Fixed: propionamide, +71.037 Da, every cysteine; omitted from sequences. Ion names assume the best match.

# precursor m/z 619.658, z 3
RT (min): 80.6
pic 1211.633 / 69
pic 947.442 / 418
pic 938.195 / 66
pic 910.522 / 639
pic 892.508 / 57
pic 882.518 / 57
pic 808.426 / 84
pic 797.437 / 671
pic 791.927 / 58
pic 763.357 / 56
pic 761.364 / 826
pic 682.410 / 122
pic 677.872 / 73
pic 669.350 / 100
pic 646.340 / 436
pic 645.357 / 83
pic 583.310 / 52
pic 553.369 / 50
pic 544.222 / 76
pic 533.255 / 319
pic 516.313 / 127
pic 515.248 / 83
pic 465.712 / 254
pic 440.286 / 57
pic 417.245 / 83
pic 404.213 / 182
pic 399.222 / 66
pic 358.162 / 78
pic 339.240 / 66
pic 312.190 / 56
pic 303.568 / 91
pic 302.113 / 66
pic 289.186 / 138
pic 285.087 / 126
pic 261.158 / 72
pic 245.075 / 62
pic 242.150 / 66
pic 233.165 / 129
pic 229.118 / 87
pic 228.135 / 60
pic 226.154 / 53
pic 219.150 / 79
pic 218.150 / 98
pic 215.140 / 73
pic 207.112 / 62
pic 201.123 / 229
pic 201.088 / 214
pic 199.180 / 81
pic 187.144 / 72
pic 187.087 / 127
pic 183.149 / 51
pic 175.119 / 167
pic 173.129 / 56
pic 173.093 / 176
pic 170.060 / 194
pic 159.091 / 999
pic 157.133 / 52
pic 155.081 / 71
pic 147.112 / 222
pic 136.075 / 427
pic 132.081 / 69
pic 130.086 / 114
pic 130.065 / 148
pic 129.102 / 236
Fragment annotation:
y1 +K 147.112
y2 +A 218.150
y3 +A 289.186
y4 +D 404.213
y5 +E 533.255
y6 +I 646.340
y7 +D 761.364
y8 +W 947.442
b2 +KP 226.154
b3 +L 339.240
b4 +T 440.286
b5 +L 553.369
b6 +E 682.410
b7 +D 797.437
b7++ 399.222
b8 +I 910.522
b10 +WD 1211.633
y1-H2O 129.102
y1-NH3 130.086
y2-NH3 201.123
y5-H2O 515.248
y8-NH3++ 465.712
b8-H2O 892.508
LT-CO internal 187.144
LT internal 215.140
DI internal 229.118
ED internal 245.075
WD internal 302.113
PLT internal 312.190
LED internal 358.162
imm(W) 159.091
Ranking:
1) KPLTLEDIWDIEDAAK (0.99)
Mods: none
Monoisotopic mass: 1855.9567 Da
Intensity explained: 67%
Cleavages seen: 14 of 15
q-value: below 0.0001
Source protein: Multidrug resistance-associated protein 1 (ABCC2, A0A3Q1NLJ8)
Location: 219-234
Species: Bos taurus
Residues the ladder does not order: K1-P2

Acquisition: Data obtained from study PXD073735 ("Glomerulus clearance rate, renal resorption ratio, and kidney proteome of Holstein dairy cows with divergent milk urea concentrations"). Sample organism: Bos taurus. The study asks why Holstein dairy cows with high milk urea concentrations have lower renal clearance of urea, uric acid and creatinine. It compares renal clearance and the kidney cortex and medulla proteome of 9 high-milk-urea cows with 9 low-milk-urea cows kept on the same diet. Experimental condition: strain: German Holstein; material: kidney cortex and medulla; medium: total mixed ration, 15% crude protein. Protein digestion was performed with trypsin. Acquisition instrument: Q Exactive HF.